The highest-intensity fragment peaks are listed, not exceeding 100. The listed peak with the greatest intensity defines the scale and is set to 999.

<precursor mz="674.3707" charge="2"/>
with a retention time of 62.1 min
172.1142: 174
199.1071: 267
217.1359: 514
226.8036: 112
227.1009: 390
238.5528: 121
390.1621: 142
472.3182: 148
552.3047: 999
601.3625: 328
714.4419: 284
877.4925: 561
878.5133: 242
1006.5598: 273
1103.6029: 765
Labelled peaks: 199.1071 [internal-PE-CO], 217.1359 [a2], 227.1009 [internal-PE], 390.1621 [internal-PEY], 472.3182 [y4], 552.3047 [y9++], 601.3625 [y5], 714.4419 [y6], 877.4925 [y7], 1006.5598 [y8], 1103.6029 [y9]
Candidates, best first:
1. MIPEYLEAILR: 0.99
Intensity explained: 88% | Bonds covered: 6 of 10 | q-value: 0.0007 | From protein: Proteasome component Ecm29 N-terminal domain-containing protein (ecps-1, Q18983) | Location: 1175-1185 | Protein's organism: Caenorhabditis elegans | Measured neutral mass: 1346.727 Da

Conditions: The sample was sourced from Caenorhabditis elegans. Conditions of this sample: material: embryos; treatment: heat stress (26 °C); extract: GFP-Trap immunoprecipitation. Cleavage enzyme: trypsin. The fragmentation method was HCD, and the measurements were made on Orbitrap Exploris 480.